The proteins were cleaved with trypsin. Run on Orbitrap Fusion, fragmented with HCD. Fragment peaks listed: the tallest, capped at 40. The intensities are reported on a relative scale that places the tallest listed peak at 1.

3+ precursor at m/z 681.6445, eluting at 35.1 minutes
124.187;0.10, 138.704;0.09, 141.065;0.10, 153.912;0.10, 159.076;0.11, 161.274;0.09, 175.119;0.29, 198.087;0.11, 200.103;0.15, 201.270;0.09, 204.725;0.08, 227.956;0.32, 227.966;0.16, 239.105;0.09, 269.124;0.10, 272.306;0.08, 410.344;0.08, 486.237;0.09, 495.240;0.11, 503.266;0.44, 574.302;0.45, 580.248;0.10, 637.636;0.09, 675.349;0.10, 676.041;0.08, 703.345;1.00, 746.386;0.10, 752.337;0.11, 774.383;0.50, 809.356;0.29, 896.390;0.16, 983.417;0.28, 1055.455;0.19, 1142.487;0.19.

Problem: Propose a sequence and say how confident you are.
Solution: (tmt)-GSEAEAQSASSGATC(cam)SSAR
P(correct): 0.99

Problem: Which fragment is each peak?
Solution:
- 141.065: int. SA-H2O
- 159.076: int. SA
- 175.119: y1+
- 200.103: int. AQ
- 503.266: b3+
- 574.302: b4+
- 580.248: y5+
- 675.349: a5+
- 703.345: b5+
- 746.386: a6+
- 752.337: y7+
- 774.383: b6+
- 809.356: y8+
- 896.390: y9+
- 983.417: y10+